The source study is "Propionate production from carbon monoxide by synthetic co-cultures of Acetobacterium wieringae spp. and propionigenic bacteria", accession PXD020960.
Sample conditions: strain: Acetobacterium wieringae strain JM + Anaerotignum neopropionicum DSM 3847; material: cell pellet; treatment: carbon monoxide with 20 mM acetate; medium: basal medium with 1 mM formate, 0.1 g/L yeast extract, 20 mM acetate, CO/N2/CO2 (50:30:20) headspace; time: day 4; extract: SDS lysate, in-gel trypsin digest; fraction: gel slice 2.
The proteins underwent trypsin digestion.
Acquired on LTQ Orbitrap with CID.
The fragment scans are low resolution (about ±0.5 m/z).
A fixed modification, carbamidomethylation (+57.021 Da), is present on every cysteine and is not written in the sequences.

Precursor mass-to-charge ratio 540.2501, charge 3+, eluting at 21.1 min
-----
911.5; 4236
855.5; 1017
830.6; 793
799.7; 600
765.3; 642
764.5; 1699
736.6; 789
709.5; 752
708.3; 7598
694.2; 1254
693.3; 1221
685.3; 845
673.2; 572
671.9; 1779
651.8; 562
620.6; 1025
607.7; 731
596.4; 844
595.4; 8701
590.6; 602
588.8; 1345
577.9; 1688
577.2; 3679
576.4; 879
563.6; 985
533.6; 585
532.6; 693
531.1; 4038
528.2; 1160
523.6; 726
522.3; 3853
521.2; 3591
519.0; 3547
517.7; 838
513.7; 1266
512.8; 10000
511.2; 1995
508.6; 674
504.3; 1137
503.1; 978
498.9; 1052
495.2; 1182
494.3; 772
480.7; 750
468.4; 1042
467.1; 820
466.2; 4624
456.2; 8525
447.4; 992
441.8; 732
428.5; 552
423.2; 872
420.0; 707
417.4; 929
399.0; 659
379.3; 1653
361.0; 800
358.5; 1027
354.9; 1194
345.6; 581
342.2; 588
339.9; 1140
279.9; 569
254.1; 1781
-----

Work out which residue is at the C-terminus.
Arginine, symbol R.

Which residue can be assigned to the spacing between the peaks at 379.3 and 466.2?
It works out to 86.9, which fits serine (S) (residue mass 87.0).

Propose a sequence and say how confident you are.
RPYFEAM[+15.9949]IESM[+15.9949]GR
Probability correct: 99%
Close rivals: n/a

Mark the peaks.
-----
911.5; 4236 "b7"
855.5; 1017 "y7"
830.6; 793 "?"
799.7; 600 "?"
765.3; 642 "b6 M+1"
764.5; 1699 "b6"
736.6; 789 "?"
709.5; 752 "y6 M+1"
708.3; 7598 "y6"
694.2; 1254 "b11++"
693.3; 1221 "b5"
685.3; 845 "b11-H2O++"
673.2; 572 "?"
671.9; 1779 "?"
651.8; 562 "?"
620.6; 1025 "?"
607.7; 731 "?"
596.4; 844 "y5 M+1"
595.4; 8701 "y5"
590.6; 602 "?"
588.8; 1345 "?"
577.9; 1688 "?"
577.2; 3679 "b9++"
576.4; 879 "?"
563.6; 985 "?"
533.6; 585 "?"
532.6; 693 "?"
531.1; 4038 "?"
528.2; 1160 "y9++"
523.6; 726 "?"
522.3; 3853 "?"
521.2; 3591 "?"
519.0; 3547 "?"
517.7; 838 "?"
513.7; 1266 "?"
512.8; 10000 "b8++"
511.2; 1995 "?"
508.6; 674 "?"
504.3; 1137 "?"
503.1; 978 "?"
498.9; 1052 "?"
495.2; 1182 "?"
494.3; 772 "?"
480.7; 750 "?"
468.4; 1042 "?"
467.1; 820 "y4 M+1"
466.2; 4624 "y4"
456.2; 8525 "b7++"
447.4; 992 "b7-H2O++"
441.8; 732 "?"
428.5; 552 "y7++"
423.2; 872 "?"
420.0; 707 "?"
417.4; 929 "b3"
399.0; 659 "?"
379.3; 1653 "y3"
361.0; 800 "?"
358.5; 1027 "?"
354.9; 1194 "y6++"
345.6; 581 "?"
342.2; 588 "?"
339.9; 1140 "?"
279.9; 569 "?"
254.1; 1781 "b2"
-----

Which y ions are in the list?
y3, y4, y5, y6, y7 and y9.

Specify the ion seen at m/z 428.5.
m/z 428.5 = y7++; the last 7 residues (MIESMGR), charge 2+.